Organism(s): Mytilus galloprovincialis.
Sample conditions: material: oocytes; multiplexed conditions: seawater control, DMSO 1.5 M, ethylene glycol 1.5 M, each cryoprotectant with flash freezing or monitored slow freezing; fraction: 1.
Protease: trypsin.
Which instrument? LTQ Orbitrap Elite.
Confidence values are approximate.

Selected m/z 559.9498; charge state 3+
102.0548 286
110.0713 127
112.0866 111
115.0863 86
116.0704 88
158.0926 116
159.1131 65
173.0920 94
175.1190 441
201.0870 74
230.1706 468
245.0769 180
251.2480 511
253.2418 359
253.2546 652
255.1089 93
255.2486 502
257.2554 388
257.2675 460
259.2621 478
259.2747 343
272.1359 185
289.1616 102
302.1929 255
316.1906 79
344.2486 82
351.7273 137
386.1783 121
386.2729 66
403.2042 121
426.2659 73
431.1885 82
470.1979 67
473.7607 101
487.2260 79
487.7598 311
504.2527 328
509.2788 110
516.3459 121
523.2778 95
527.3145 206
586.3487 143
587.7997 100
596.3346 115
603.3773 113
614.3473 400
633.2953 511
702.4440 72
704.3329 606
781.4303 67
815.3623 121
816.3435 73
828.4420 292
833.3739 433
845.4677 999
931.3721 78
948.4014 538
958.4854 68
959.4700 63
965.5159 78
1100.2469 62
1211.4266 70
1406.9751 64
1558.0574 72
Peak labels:
175.1190 → y1
289.1616 → y2
403.2042 → y3
504.2527 → y4
633.2953 → y5
704.3329 → y6
833.3739 → y7
948.4014 → y8
386.2729 → b1
316.1906 → b4^2
845.4677 → b6
487.7598 → b7^2
523.2778 → b8^2
587.7997 → b9^2
158.0926 → y1-NH3
272.1359 → y2-NH3
386.1783 → y3-NH3
487.2260 → y4-NH3
815.3623 → y7-H2O
816.3435 → y7-NH3
931.3721 → y8-NH3
426.2659 → b2-NH3
527.3145 → b3-NH3
614.3473 → b4-NH3
828.4420 → b6-NH3
516.3459 → a3
173.0920 → int. EA-CO
201.0870 → int. EA
245.0769 → int. DE
102.0548 → imm. E
112.0866 → imm. R-NH3
230.1706 → tag ion
Putative IDs:
1) (tmt)-RGTSVDEAETNNR [almost certain, 99%]
Modified residues: a TMT 6/10/11-plex tag on the N-terminus | Molecular formula: C63[13C]4H113N22[15N]O27 | Monoisotopic mass: 1676.8281 Da | Intensity explained: 57% | Cleavages seen: 10 of 12 | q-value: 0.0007 | Protein: Phosphoinositide phospholipase C (MGAL_10B063215, A0A8B6GJX6) | Location: 774-786 | Taxon: Mytilus galloprovincialis | Observed mass: 1676.828 Da | Stretches of unproven order: G2-S4